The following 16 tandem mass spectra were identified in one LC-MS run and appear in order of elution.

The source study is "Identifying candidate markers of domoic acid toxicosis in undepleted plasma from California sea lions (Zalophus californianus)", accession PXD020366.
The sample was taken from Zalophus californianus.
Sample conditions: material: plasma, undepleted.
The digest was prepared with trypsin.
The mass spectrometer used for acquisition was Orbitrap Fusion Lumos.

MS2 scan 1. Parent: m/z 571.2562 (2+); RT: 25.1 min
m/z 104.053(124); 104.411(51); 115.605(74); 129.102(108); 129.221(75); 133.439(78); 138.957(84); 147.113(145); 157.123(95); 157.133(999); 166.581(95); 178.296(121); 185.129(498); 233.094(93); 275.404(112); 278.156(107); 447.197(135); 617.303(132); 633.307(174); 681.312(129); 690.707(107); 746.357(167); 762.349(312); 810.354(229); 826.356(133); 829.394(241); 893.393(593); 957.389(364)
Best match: ALM[Oxidation]EM[Oxidation]QQMK
Posterior probability: 90%
Other candidates: ALM[Oxidation]EMQQM[Oxidation]K, 5%
The doubt is over which residue is modified.
Calculated mass: 1140.4977 Da
Order not shown by the fragments: A1-L2, M5-Q7
Labelled peaks for the first candidate: 157.133 a2, 893.393 y7-CH4SO, 185.129 b2, 957.389 y7, 810.354 y6, 746.357 y6-CH4SO, 147.113 y1, 681.312 y5, 104.053 immonium M, 129.102 y1-H2O, 278.156 y2

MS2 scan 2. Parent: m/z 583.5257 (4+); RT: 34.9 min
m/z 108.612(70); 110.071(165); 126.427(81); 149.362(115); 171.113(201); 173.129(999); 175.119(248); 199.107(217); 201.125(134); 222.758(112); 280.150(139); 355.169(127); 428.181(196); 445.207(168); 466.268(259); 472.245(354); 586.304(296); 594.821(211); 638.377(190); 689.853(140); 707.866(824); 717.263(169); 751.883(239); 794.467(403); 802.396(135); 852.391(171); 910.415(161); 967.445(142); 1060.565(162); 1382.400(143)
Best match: SLPTNDC[Carbamidomethyl]EPEQEHGVHNIVR
Posterior probability: 90%
Calculated mass: 2330.0710 Da
Order not shown by the fragments: S1-L2, P3-D6, C7-E8, P9-E10, G14-V15, H16-V19
Labelled peaks: 173.129 a2, 707.866 y12++, 794.467 y7, 472.245 y12+++, 586.304 y10-NH3++, 466.268 y8++, 175.119 y1, 199.107 internal PT, 594.821 y10++, 171.113 internal PT-CO, 428.181 internal PTND, 638.377 y5, 852.391 y14++, 110.071 immonium H, 1060.565 y9, 201.125 b2

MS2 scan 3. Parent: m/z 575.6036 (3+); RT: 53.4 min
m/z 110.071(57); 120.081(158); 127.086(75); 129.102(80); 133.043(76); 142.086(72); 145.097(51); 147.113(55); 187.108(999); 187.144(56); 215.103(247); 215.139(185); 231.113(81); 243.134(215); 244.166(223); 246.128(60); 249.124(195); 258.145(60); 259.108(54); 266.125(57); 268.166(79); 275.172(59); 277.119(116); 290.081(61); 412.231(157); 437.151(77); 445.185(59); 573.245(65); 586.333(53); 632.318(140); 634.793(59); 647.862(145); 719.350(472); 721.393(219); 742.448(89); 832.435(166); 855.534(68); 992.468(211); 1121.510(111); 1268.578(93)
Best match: DVIEFEC[Carbamidomethyl]ISGYHQK
Posterior probability: 99%
Calculated mass: 1723.7876 Da
Order not shown by the fragments: D1-V2, I3-E4, G10-Y11
Labelled peaks: 187.108 a2, 719.350 y6, 215.103 b2, 243.134 internal IE, 992.468 y8, 249.124 internal EF-CO, 215.139 internal IE-CO, 832.435 y7, 120.081 immonium F, 412.231 y3, 632.318 y5, 277.119 internal EF, 1121.510 y9, 1268.578 y10, 129.102 y1-H2O, 437.151 internal FEC[Carbamidomethyl], 133.043 immonium C(cam), 290.081 internal EC[Carbamidomethyl], 258.145 y2-NH3, 445.185 internal SGYH, 634.793 y10++, 275.172 y2, 266.125 internal HQ, 110.071 immonium H, 147.113 y1, 259.108 internal EF-H2O

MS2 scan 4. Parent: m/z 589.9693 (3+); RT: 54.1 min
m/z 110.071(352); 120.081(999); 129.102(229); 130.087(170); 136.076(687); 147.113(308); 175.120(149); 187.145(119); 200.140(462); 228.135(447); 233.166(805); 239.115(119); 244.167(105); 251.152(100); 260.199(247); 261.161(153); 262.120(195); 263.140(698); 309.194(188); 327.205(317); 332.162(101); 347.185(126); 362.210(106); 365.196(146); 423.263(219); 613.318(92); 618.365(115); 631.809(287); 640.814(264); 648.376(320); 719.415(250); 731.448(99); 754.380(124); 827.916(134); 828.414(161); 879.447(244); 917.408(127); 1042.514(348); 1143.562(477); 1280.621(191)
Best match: LFNIHTYC[Carbamidomethyl]AGPAYLK
Posterior probability: 99%
Calculated mass: 1766.8814 Da
Order not shown by the fragments: N3-I4, G10-A12
Labelled peaks: 120.081 immonium F, 233.166 a2, 136.076 immonium Y, 1143.562 y10, 200.140 internal NI-CO, 228.135 internal NI, 110.071 immonium H, 1042.514 y9, 648.376 y6, 147.113 y1, 631.809 y11-H2O++, 640.814 y11++, 719.415 y7, 260.199 y2, 879.447 y8, 129.102 y1-H2O, 423.263 y3, 262.120 internal FN, 1280.621 y11, 130.087 y1-NH3, 828.414 y14++ isotope, 261.161 b2, 365.196 internal NIH, 827.916 y14++, 754.380 y13++, 239.115 internal HT, 332.162 internal PAY, 251.152 internal IH

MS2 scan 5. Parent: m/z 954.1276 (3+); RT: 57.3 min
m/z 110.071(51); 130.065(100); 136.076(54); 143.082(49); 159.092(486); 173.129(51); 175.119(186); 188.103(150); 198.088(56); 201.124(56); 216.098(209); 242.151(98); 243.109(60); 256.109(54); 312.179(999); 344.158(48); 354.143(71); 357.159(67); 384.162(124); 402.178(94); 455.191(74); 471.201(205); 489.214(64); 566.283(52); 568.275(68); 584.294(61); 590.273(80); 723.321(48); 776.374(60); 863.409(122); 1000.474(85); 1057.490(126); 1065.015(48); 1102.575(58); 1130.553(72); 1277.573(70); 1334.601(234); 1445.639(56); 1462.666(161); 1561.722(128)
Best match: NTWSILQTNGALVQGGYGHSSVYDHR
Posterior probability: 99%
Calculated mass: 2859.3689 Da
Order not shown by the fragments: N1-T2, I5-L12, G16-Y17, S21-V22, Y23-D24
Labelled peaks: 312.179 y2, 159.092 immonium W, 1334.601 y12, 216.098 b2, 471.201 b4-H2O, 175.119 y1, 1462.666 y13, 188.103 a2, 1561.722 y14, 1057.490 y9, 384.162 b3-H2O, 863.409 y7, 242.151 internal LQ, 402.178 b3, 1000.474 y8, 590.273 y4, 1277.573 y11, 489.214 b4, 584.294 b5-H2O, 243.109 internal NGA, 776.374 y6, 198.088 b2-H2O, 1445.639 y13-NH3, 201.124 internal SI, 136.076 immonium Y, 110.071 immonium H, 173.129 internal SI-CO, 723.321 y13-NH3++, 1065.015 y20-NH3++, 344.158 internal QTN

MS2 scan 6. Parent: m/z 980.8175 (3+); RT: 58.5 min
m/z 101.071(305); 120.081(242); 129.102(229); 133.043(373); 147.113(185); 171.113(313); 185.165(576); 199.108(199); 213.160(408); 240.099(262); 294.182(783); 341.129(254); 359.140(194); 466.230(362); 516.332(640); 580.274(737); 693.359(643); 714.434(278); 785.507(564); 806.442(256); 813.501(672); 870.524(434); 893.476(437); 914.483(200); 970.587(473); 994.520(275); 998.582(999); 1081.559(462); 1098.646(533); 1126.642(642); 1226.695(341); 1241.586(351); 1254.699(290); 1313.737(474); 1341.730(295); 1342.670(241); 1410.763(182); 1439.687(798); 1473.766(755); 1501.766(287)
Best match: VLFRPTVGQQQSC[Carbamidomethyl]PTC[Carbamidomethyl]STSLLNGDFK
Posterior probability: 99%
Calculated mass: 2939.4270 Da
Order not shown by the fragments: V1-L2, F3-R4, P5-T6, P14-T15, G23-D24
Labelled peaks: 998.582 b9, 1439.687 y13, 294.182 y2, 1473.766 a13, 580.274 y5, 813.501 b7, 693.359 y6, 1126.642 b10, 516.332 b4, 185.165 a2, 785.507 a7, 1098.646 a10, 1313.737 a12, 970.587 a9, 1081.559 y10, 893.476 y8, 870.524 b8, 213.160 b2, 133.043 immonium C(cam), 466.230 y4, 1241.586 y11, 171.113 internal PT-CO, 101.071 immonium Q, 1341.730 b12, 1254.699 b11, 1501.766 b13, 714.434 b6, 994.520 y9, 806.442 y7, 341.129 internal C[Carbamidomethyl]PT-H2O, 120.081 immonium F, 129.102 y1-H2O, 199.108 internal PT, 359.140 internal C[Carbamidomethyl]PT, 147.113 y1

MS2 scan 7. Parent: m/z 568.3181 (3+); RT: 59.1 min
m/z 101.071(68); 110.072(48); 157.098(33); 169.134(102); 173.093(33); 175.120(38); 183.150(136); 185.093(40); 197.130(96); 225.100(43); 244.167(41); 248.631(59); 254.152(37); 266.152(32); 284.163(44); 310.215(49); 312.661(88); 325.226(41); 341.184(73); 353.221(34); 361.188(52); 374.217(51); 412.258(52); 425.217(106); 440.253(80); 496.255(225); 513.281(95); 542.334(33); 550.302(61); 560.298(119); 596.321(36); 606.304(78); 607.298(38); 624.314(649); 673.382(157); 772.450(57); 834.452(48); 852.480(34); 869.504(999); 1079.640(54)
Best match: HSSLAQPLPVLWAGAR
Posterior probability: 99%
Calculated mass: 1701.9315 Da
Order not shown by the fragments: H1-S2, S3-L4, A13-A15
Labelled peaks: 869.504 y8, 624.314 b6, 496.255 b5, 673.382 y6, 560.298 y5, 425.217 b4, 169.134 internal PV-CO, 197.130 internal PV, 312.661 b6++, 606.304 b6-H2O, 101.071 immonium Q, 248.631 b5++, 772.450 y7, 1079.640 y10, 361.188 b7++, 374.217 y4, 310.215 internal LPV, 110.072 immonium H, 834.452 b8, 225.100 b2, 175.120 y1, 596.321 a6, 852.480 y8-NH3

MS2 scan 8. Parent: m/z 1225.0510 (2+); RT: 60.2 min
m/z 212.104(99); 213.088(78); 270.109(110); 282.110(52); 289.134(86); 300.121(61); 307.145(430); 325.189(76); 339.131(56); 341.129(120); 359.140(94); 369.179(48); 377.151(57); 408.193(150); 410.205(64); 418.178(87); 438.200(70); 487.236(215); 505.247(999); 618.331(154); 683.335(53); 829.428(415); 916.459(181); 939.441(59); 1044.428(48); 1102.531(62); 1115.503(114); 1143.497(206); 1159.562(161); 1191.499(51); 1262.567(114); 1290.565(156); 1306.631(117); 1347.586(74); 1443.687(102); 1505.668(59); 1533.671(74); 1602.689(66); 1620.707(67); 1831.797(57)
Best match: VGPDSVQC[Carbamidomethyl]YHFGWSPNLPTC[Carbamidomethyl]K
Posterior probability: 99%
Calculated mass: 2448.0991 Da
Order not shown by the fragments: V1-D4, S5-Q7, C8-Y9, P15-N16, C20-K21
Labelled peaks: 505.247 y4, 307.145 y2, 829.428 y7, 487.236 y4-H2O, 1143.497 b10, 916.459 y8, 1159.562 y10, 1290.565 b11, 618.331 y5, 408.193 y3, 341.129 internal PTC[Carbamidomethyl]-H2O, 1306.631 y11, 1262.567 a11, 1115.503 a10, 270.109 internal GPD, 1443.687 y12, 212.104 internal PN, 359.140 internal PTC[Carbamidomethyl], 289.134 y2-H2O, 213.088 internal PD, 325.189 internal PNL, 1533.671 b13, 1347.586 b12, 438.200 b5-H2O, 1620.707 b14, 1602.689 b14-H2O, 1102.531 y9, 300.121 internal PDS, 1505.668 a13, 1831.797 b16, 683.335 b7, 282.110 internal PDS-H2O, 369.179 b4

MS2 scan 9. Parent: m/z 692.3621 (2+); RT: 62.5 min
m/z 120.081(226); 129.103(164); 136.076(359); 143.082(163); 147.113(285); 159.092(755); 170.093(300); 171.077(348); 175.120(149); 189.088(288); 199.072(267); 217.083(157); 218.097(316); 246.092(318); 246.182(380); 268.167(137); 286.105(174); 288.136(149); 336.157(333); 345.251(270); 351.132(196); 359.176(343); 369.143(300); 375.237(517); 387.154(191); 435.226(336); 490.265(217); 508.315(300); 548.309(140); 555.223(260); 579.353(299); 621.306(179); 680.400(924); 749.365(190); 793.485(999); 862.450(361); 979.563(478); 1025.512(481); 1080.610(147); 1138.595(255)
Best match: ESSTWLTAYVVK
Posterior probability: 99%
Calculated mass: 1382.7082 Da
Order not shown by the fragments: E1-S2
Labelled peaks: 793.485 y7, 680.400 y6, 159.092 immonium W, 979.563 y8, 246.182 y2, 136.076 immonium Y, 435.226 internal TAYV, 336.157 internal TAY, 508.315 y4, 579.353 y5, 189.088 a2, 147.113 y1, 345.251 y3, 199.072 b2-H2O, 387.154 b4-H2O, 286.105 b3-H2O, 129.103 y1-H2O, 217.083 b2, 288.136 internal TW, 1080.610 y9

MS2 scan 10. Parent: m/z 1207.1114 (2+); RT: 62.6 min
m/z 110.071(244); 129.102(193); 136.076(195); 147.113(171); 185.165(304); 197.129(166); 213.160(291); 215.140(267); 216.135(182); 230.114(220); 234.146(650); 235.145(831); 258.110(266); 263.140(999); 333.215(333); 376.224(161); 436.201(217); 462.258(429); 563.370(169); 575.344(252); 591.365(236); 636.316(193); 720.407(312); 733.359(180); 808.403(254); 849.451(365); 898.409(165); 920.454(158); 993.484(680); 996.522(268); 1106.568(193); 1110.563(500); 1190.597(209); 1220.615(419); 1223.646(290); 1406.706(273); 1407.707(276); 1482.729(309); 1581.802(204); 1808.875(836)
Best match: VILGAHEEFNLGSDVQEIEVSK
Posterior probability: 99%
Calculated mass: 2412.2173 Da
Order not shown by the fragments: V1-I2, L3-H6, G12-D14, Q16-E17
Labelled peaks: 234.146 y2, 1110.563 b10, 462.258 y4, 849.451 b8, 333.215 y3, 720.407 b7, 1482.729 b14, 185.165 a2, 213.160 b2, 1223.646 b11, 996.522 b9, 258.110 internal QE, 575.344 y5, 110.071 immonium H, 591.365 b6, 230.114 internal QE-CO, 1190.597 y11, 1581.802 b15, 129.102 y1-H2O, 216.135 y2-H2O, 733.359 b14-NH3++, 147.113 y1, 563.370 a6

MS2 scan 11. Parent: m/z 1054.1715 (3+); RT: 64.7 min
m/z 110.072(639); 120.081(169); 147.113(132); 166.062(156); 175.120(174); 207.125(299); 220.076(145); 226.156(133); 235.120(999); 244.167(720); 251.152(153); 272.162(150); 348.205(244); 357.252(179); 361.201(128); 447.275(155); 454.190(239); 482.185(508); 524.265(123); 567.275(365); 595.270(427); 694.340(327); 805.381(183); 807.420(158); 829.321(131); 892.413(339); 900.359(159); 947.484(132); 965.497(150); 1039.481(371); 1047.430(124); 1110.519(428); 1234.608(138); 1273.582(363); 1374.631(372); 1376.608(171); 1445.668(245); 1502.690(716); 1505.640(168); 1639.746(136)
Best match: C[Carbamidomethyl]SPHLVLSALLTDNHGATYAFSGSHYWR
Posterior probability: 99%
Calculated mass: 3159.4985 Da
Order not shown by the fragments: C1-H4, S8-A9, L10-N14, G23-H25
Labelled peaks: 235.120 internal PH, 1502.690 y13, 110.072 immonium H, 482.185 b4, 1110.519 y9, 595.270 b5, 1374.631 y11, 1039.481 y8, 567.275 a5, 1273.582 y10, 892.413 y7, 694.340 b6, 207.125 internal PH-CO, 1445.668 y12, 348.205 internal PHL, 454.190 a4, 805.381 y6, 175.120 y1, 120.081 immonium F, 807.420 b7, 447.275 internal PHLV, 251.152 internal HL, 272.162 internal LSA, 965.497 b9, 220.076 a2, 1639.746 y14, 947.484 b9-H2O, 361.201 y2, 524.265 y3

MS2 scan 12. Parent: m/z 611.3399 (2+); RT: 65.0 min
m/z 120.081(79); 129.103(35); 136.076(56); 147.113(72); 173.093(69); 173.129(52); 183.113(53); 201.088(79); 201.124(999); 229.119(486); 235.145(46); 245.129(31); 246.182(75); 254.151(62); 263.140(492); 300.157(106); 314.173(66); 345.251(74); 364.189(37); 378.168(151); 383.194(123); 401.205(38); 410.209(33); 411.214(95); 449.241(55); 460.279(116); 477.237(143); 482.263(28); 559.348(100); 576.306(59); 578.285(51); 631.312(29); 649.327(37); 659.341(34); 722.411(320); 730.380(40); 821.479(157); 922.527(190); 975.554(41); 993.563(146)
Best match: DLATVYVDVVK
Posterior probability: 99%
Calculated mass: 1220.6653 Da
Order not shown by the fragments: D1-L2
Labelled peaks: 201.124 a2, 263.140 internal VY, 229.119 b2, 722.411 y6, 922.527 y8, 821.479 y7, 378.168 internal YVD, 993.563 y9, 477.237 internal VYVD, 383.194 b4-H2O, 460.279 y4, 300.157 b3, 559.348 y5, 246.182 y2, 345.251 y3, 147.113 y1, 173.093 internal AT, 314.173 internal VDV, 136.076 immonium Y, 235.145 internal VY-CO, 975.554 y9-H2O, 401.205 b4, 364.189 internal TVY, 129.103 y1-H2O, 482.263 b5-H2O

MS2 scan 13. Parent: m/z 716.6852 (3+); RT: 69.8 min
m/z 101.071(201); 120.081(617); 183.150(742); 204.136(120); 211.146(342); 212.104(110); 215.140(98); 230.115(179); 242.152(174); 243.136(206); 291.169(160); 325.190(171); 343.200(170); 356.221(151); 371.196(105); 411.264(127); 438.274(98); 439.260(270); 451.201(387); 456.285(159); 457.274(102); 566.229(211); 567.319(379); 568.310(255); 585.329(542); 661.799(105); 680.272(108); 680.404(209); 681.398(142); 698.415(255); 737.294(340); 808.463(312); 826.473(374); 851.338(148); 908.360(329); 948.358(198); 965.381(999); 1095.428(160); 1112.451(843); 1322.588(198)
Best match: QTLLELQPLFGGNGNDC[Carbamidomethyl]SGK
Posterior probability: 99%
Calculated mass: 2147.0317 Da
Order not shown by the fragments: Q1-T2, P8-L9, G19-K20
Labelled peaks: 965.381 y10, 1112.451 y11, 183.150 internal PL-CO, 120.081 immonium F, 585.329 b5, 451.201 y4, 567.319 b5-H2O, 826.473 b7, 211.146 internal PL, 737.294 y7, 908.360 y9, 808.463 b7-H2O, 439.260 b4-NH3, 698.415 b6, 566.229 y5, 680.404 b6-H2O, 243.136 internal LE, 101.071 a1, 1322.588 y13, 948.358 y10-NH3, 230.115 b2, 242.152 internal LQ, 325.190 b3-H2O, 343.200 b3, 291.169 y3, 1095.428 y11-NH3, 456.285 b4, 356.221 internal LLE, 851.338 y8, 204.136 y2, 212.104 b2-H2O, 680.272 y6, 661.799 y13++, 371.196 internal ELQ, 438.274 b4-H2O, 215.140 internal TL

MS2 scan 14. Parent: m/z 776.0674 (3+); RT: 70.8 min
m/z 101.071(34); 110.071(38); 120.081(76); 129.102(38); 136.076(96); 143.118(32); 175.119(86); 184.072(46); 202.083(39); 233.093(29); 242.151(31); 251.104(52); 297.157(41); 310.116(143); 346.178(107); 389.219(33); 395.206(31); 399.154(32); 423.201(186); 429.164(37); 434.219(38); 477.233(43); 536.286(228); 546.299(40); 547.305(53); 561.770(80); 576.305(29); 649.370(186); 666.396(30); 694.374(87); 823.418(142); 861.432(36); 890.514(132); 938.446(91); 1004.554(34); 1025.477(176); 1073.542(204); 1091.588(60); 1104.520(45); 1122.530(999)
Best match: DGHIILQLNSIPSDEFLC[Carbamidomethyl]VR
Posterior probability: 99%
Calculated mass: 2325.1787 Da
Order not shown by the fragments: D1-H3, C18-V19
Labelled peaks: 1122.530 y9, 536.286 b5, 649.370 b6, 423.201 b4, 1025.477 y8, 310.116 b3, 823.418 y6, 890.514 b8, 938.446 y7, 694.374 y5, 175.119 y1, 561.770 y9++, 120.081 immonium F, 1091.588 b10, 547.305 y4, 184.072 internal NS-H2O, 1104.520 y9-H2O, 546.299 b10++, 202.083 internal NS, 110.071 immonium H, 434.219 y3, 429.164 internal PSDE, 101.071 immonium Q, 1004.554 b9, 389.219 b7++, 395.206 a4, 242.151 internal LQ

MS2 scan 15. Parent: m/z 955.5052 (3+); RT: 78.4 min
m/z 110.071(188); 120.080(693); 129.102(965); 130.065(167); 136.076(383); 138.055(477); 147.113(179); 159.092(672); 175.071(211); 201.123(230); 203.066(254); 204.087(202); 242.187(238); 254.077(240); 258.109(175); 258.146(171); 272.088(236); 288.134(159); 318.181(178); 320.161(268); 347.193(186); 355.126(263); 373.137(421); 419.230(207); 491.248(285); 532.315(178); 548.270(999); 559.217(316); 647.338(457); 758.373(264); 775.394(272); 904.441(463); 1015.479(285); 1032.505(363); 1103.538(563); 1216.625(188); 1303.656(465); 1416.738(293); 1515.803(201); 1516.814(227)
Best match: DSSTWLTAFVLKVLSLAQEQVGGSAEK
Posterior probability: 99%
Calculated mass: 2863.4967 Da
Order not shown by the fragments: D1-S2, S3-K12, G23-S24, A25-E26
Labelled peaks: 548.270 y6, 129.102 y1-H2O, 120.080 immonium F, 159.092 immonium W, 1103.538 y11, 1303.656 y13, 904.441 y9, 647.338 y7, 373.137 b4-H2O, 1032.505 y10, 559.217 b5-H2O, 1416.738 y14, 1015.479 y10-NH3, 491.248 y5, 775.394 y8, 320.161 internal TAF, 758.373 y8-NH3, 203.066 b2, 242.187 internal LK, 272.088 b3-H2O, 201.123 internal LS, 1516.814 y15 isotope, 175.071 a2, 419.230 internal TAFV, 1515.803 y15, 1216.625 y12, 347.193 y3, 147.113 y1, 318.181 internal AFV, 258.109 internal QE, 258.146 y2-H2O, 288.134 internal TW

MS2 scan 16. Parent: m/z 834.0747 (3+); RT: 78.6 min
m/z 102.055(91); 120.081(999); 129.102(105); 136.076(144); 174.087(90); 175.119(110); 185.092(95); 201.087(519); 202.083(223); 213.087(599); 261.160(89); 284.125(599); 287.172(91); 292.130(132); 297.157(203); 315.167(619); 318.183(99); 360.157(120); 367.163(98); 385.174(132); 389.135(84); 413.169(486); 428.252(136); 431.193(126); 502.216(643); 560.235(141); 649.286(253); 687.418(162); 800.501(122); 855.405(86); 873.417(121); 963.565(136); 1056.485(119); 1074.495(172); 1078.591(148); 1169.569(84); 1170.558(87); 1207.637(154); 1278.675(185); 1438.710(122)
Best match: NSLLGMEGANSIFSGFLLFPDAEA
Posterior probability: 90%
Calculated mass: 2499.1992 Da
Order not shown by the fragments: N1-S2, G5-A9, N10-S11, I12-L18, P20-A24
Labelled peaks: 120.081 immonium F, 502.216 y5, 315.167 b3, 284.125 internal PDA, 213.087 internal PD, 201.087 y2-H2O, 413.169 internal PDAE, 649.286 y6, 202.083 b2, 297.157 b3-H2O, 1074.495 b11, 428.252 b4, 292.130 internal FSG, 431.193 internal FPDA, 873.417 b9, 360.157 internal FPD, 1056.485 b11-H2O, 318.183 internal GFL, 185.092 internal PD-CO, 287.172 a3, 102.055 immonium E, 174.087 a2, 261.160 internal IF, 1170.558 b12-NH3, 855.405 b9-H2O, 1169.569 b12-H2O
Apparently also in the isolation window: MPC[Carbamidomethyl]AEDYLSVVLNR (2+), giving 175.119 y1, 389.135 b3, 687.418 y6, 800.501 y7, 963.565 y8, 1078.591 y9, 1207.637 y10, 1278.675 y11, 1438.710 y12